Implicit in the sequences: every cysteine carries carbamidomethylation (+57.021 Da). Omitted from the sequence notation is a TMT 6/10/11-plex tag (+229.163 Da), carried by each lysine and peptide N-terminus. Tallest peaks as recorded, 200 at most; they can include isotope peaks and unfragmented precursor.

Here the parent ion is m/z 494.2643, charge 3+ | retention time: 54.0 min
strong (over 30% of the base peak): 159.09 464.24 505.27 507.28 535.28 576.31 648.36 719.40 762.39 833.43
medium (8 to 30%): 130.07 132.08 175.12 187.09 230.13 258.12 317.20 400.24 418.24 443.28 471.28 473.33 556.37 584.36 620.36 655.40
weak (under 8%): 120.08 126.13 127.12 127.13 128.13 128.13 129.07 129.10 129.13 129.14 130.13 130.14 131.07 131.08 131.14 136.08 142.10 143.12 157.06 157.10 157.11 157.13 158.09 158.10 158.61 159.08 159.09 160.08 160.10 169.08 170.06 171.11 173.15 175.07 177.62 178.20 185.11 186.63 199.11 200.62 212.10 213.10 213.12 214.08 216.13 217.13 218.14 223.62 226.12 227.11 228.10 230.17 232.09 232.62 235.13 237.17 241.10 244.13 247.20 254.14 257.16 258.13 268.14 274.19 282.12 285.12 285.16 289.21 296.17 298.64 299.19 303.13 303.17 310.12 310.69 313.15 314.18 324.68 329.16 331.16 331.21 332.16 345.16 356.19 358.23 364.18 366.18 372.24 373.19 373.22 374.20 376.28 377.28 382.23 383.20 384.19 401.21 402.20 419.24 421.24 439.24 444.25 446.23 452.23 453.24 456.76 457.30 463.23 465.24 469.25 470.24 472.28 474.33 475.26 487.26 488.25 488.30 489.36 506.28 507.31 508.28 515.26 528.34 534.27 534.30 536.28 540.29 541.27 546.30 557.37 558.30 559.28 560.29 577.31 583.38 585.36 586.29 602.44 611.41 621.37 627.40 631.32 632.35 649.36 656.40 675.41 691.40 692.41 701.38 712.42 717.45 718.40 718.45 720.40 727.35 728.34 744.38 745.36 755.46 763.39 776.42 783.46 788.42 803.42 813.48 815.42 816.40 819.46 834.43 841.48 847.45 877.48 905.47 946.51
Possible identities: {"SM(+15.99)ALAWASSGVR": 0.99}
Mods: oxidation on M2 | Elemental formula: C61[13C]4H106N17[15N]O19S | Calculated mass: 1479.7707 Da | Mass error: +0.3 ppm | Intensity explained: 79% | Bond coverage: 11 of 11 | Precursor neutral mass: 1479.771 Da
Fragment annotation: y1 175.12, y2 274.19, y3 331.21, y4 418.24, y5 505.27, y6 576.31, y7 762.39, y8 833.43, y9 946.51, b1 317.20, b2 464.24, b3 535.28, b4 648.36, b5 719.40, b6 905.47, y1-H2O 157.11, y1-NH3 158.09, y2-NH3 257.16, y3-NH3 314.18, y4-NH3 401.21, y5-H2O 487.26, y5-NH3 488.25, y6-H2O 558.30, y6-NH3 559.28, y7-H2O 744.38, y7-NH3 745.36, y7-NH3^2 373.19, y8-H2O 815.42, y8-NH3 816.40, b2-CH4SO 400.24, b2-H2O 446.23, b3-CH4SO 471.28, b4-CH4SO 584.36, b5-CH4SO 655.40, b5-H2O 701.38, b6-CH4SO 841.48, a1 289.21, a3 507.28, a4 620.36, a5 691.40, a6 877.48, int GV-CO 129.10, int AS-CO 131.08, int SS-H2O 157.06, int GV 157.10, int AS 159.08, int SS 175.07, int SSG-H2O 214.08, int SGV-H2O 226.12, int AW-CO 230.13, int SSG 232.09, int SGV 244.13, int AW 258.12, int ASSG 303.13, int AWA 329.16, int SSGV 331.16, int M(+15.99)AL 332.16, int WAS 345.16, Imm-W 159.09, whole tag 230.17, reporter 126.13, reporter 127.12, reporter 127.13, reporter 128.13, reporter 128.13, reporter 129.13, reporter 129.14, reporter 130.13, reporter 130.14, reporter 131.14, Imm-W iso1 160.10, y4 iso1 419.24, b2 iso1 465.24, b3-CH4SO iso1 472.28, y5 iso1 506.28, a3 iso1 508.28, b3 iso1 536.28, y6-NH3 iso1 560.29, y6 iso1 577.31, b4-CH4SO iso1 585.36, a4 iso1 621.37, b4 iso1 649.36, b5-CH4SO iso1 656.40, a5 iso1 692.41, b5 iso1 720.40, y7 iso1 763.39, y8 iso1 834.43

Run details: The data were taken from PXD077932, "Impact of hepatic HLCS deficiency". Sample species: Mus musculus. Sample conditions: run type: fraction series; material: liver; genotype: Hlcs floxed; time: 24 h fasted; tmt mix: eGFP-injected control and iCre-injected Hlcs liver knockout; fraction: 7. Proteolysis was carried out with trypsin. Mass spectrometer Orbitrap Fusion Lumos, fragmentation HCD.